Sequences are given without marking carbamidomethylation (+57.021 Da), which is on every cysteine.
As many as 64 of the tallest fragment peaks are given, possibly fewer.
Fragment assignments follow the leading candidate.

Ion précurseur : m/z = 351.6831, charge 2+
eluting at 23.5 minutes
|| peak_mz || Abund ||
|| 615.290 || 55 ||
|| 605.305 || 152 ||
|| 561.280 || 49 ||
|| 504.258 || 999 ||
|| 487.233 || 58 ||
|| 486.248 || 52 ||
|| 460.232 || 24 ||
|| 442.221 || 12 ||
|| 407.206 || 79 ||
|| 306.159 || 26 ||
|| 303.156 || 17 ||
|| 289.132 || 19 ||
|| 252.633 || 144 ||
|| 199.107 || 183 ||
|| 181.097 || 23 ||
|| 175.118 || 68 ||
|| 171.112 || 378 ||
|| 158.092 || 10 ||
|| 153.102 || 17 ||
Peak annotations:
m/z 175.118: y1 +R
m/z 306.159: y2 +M
m/z 407.206: y3 +T
m/z 504.258: y4 +P
m/z 252.633: y4++
m/z 605.305: y5 +T
m/z 303.156: y5++
m/z 199.107: b2 +PT
m/z 158.092: y1-NH3
m/z 289.132: y2-NH3
m/z 486.248: y4-H2O
m/z 487.233: y4-NH3
m/z 181.097: b2-H2O
m/z 171.112: a2
Rank 1: PTPTMR
Probability: 99%
Lower-ranked matches: -
Molecular formula: C29H51N9O9S; Monoisotopic mass: 701.3530 Da; Precursor neutral mass: 701.352 Da

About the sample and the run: In terms of species, the sample is from Homo sapiens. Dissociation method: HCD.